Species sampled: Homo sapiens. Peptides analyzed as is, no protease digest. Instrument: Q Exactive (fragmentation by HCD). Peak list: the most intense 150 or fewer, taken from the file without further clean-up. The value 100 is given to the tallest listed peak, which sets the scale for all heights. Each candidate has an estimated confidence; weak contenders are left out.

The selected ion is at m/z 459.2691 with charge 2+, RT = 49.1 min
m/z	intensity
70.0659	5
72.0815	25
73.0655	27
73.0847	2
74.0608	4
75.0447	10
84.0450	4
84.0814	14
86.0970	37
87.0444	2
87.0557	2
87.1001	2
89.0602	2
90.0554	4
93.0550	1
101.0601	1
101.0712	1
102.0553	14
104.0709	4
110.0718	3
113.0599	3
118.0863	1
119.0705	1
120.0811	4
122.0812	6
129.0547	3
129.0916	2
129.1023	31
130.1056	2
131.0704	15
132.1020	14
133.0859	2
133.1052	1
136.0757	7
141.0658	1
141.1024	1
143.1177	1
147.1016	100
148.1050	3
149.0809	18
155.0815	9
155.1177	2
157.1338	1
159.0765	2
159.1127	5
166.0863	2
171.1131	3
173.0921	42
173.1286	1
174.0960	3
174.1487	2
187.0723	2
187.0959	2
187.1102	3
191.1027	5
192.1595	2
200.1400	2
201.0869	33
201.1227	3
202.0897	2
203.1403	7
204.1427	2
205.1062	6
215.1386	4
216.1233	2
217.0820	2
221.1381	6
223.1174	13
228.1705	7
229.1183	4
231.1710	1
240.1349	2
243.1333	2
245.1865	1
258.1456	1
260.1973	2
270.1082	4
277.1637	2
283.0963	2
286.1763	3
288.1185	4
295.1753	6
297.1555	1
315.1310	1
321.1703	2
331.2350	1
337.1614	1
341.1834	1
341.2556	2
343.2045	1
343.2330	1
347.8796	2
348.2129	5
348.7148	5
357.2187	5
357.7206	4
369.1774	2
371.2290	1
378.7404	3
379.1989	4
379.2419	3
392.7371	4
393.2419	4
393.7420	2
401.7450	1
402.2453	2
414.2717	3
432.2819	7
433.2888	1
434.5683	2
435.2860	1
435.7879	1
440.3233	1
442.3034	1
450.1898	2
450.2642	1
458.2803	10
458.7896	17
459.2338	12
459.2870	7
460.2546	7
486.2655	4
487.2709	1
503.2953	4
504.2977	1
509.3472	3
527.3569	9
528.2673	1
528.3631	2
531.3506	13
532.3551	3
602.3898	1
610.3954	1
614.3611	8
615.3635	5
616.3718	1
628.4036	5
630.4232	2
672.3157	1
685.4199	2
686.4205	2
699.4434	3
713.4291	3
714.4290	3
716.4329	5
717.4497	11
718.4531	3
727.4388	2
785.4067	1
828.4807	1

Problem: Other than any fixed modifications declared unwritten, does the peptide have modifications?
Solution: No, nothing to report.

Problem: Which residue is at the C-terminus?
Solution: A = alanine.

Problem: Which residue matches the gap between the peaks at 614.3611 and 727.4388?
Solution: It works out to 113.0777, which fits leucine or isoleucine (L/I) (residue mass 113.0841).

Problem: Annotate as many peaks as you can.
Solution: y1 at 90.0554 | y2 at 191.1027 | y4 at 432.2819 | y5 at 531.3506 | y6 at 630.4232 | y7 at 717.4497 | b2 at 201.0869 | b3 at 288.1185 | b5 at 486.2655 | b6 at 614.3611 | b7 at 727.4388 | b8 at 828.4807 | y3-H2O at 286.1763 | y4-H2O at 414.2717 | y7-H2O at 699.4434 | b3-H2O at 270.1082 | b4-H2O at 369.1774 | a2 at 173.0921 | prec-H2O^2 at 450.2642 | internal VKL at 341.2556 | internal KLT at 343.2330 | internal VVKL at 440.3233 | internal VKLT at 442.3034 | imm V at 72.0815 | imm T at 74.0608 | imm E-H2O at 84.0450 | imm K-NH3 at 84.0814 | imm L/I at 86.0970 | imm E at 102.0553 | imm V 13C at 73.0847 | imm L/I 13C at 87.1001 | a2 13C at 174.0960 | b2 13C at 202.0897 | y4 13C at 433.2888 | b5 13C at 487.2709 | y5 13C at 532.3551 | b6 13C at 615.3635 | b6 13C2 at 616.3718 | y7 13C at 718.4531

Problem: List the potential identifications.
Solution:
* AESVVKLTA: high, 99%

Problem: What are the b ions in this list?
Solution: b2, b3, b5, b6, b7 and b8.

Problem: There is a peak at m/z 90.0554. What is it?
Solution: The peak at m/z 90.0554 is the ion y1, which here means the last residue (A), charge 1+.